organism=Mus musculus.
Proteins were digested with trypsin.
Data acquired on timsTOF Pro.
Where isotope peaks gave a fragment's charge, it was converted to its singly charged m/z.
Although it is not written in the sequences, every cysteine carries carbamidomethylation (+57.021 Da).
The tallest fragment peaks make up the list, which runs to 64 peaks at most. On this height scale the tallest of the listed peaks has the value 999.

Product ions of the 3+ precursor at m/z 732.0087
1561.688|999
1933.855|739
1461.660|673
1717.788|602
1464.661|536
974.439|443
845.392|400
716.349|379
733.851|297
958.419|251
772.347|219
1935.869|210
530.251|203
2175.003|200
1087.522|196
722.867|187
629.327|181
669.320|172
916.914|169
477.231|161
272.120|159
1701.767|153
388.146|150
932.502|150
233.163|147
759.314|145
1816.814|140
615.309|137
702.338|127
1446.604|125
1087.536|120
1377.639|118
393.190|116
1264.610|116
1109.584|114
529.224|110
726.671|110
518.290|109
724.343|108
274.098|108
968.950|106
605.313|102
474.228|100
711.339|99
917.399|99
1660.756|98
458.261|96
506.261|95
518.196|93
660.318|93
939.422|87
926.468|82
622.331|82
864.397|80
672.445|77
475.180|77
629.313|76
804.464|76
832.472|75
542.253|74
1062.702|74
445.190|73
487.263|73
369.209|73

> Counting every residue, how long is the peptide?
Peptide length = 20 residues.

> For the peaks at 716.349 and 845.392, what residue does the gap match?
Here the gap is 129.043, a match for glutamate (E) with its residue mass of 129.043.

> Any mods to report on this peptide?
None.

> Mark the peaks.
233.163 -> a2, 388.146 -> int(TGND), 393.190 -> y3, 445.190 -> int(DSLE), 477.231 -> b4, 530.251 -> y4, 615.309 -> b6-H2O, 629.313 -> y5, 716.349 -> y6, 772.347 -> y14-H2O++, 845.392 -> y7, 916.914 -> y17++, 958.419 -> y18-H2O++, 974.439 -> y8, 1087.522 -> y9, 1461.660 -> b14-NH3, 1561.688 -> y14, 1660.756 -> y15, 1717.788 -> y16, 1933.855 -> y18

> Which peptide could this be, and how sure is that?
FLTDGVTGNDSLEESVHSMR
P(correct): 99%

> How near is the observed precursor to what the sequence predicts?
Using the theoretical m/z of 732.0075, one obtains an error of +1.6 ppm.

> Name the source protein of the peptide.
Collagen alpha-2(VI) chain (Col6a2, Q02788), residues 961 to 980.

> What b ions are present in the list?
b4.